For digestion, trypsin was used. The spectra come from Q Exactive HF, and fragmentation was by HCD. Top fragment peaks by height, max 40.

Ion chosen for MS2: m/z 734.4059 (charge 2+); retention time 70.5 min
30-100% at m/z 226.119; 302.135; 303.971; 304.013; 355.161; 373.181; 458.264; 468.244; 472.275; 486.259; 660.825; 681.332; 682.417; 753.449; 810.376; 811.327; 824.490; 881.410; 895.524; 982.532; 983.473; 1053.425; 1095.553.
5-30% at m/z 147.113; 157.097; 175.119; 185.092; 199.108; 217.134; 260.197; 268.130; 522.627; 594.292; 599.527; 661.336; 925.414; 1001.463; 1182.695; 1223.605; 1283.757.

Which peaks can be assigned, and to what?
147.113 y(1); 260.197 y(2); 472.275 y(4); 682.417 y(6); 753.449 y(7); 824.490 y(8); 895.524 y(9); 1182.695 y(12); 185.092 b(2); 486.259 b(5); 268.130 b(3)-H2O; 355.161 b(4)-H2O; 468.244 b(5)-H2O; 157.097 a(2); 458.264 a(5)

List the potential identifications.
{"SPTSLSAAAPLPDLK": "99%"}